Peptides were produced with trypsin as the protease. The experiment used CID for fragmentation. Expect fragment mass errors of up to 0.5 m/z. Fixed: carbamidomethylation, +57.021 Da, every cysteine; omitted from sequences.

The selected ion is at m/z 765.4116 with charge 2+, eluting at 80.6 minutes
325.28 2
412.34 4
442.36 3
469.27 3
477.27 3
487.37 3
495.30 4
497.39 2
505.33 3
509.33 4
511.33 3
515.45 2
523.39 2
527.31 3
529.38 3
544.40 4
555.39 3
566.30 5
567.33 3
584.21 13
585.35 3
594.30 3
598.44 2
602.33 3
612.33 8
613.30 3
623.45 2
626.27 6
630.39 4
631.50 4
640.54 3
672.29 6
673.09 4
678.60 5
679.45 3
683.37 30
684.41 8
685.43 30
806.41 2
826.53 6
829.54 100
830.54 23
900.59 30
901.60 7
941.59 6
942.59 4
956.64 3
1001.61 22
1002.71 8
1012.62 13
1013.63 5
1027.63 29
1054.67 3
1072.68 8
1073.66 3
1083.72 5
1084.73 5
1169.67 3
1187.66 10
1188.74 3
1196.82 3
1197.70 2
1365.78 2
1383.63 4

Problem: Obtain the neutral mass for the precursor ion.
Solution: The calculation (m/z − 1.00728) × 2 returns 1528.809 Da.

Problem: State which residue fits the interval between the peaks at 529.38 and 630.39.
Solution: The gap comes to 101.01. The residue that fits is threonine (T), residue mass 101.05.

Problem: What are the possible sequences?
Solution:
1. GVSVDATAPTSGQVLK [very strong, 99%]

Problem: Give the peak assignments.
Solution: 487.37 is y4; 544.40 is y5 +G; 631.50 is y6 +S; 829.54 is y8 +PT; 900.59 is y9 +A; 1001.61 is y10 +T; 1072.68 is y11 +A; 1187.66 is y12 +D; 529.38 is b6; 630.39 is b7 +T; 469.27 is y4-H2O; 1054.67 is y11-H2O; 1169.67 is y12-H2O; 325.28 is b4-H2O; 511.33 is b6-H2O; 612.33 is b7-H2O; 683.37 is b8-H2O; 1365.78 is b15-H2O; 602.33 is a7; 613.30 is b7-H2O+i; 684.41 is b8-H2O+i; 830.54 is y8+i; 901.60 is y9+i; 1002.71 is y10+i; 1073.66 is y11+i; 1188.74 is y12+i

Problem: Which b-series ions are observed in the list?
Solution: b6 and b7.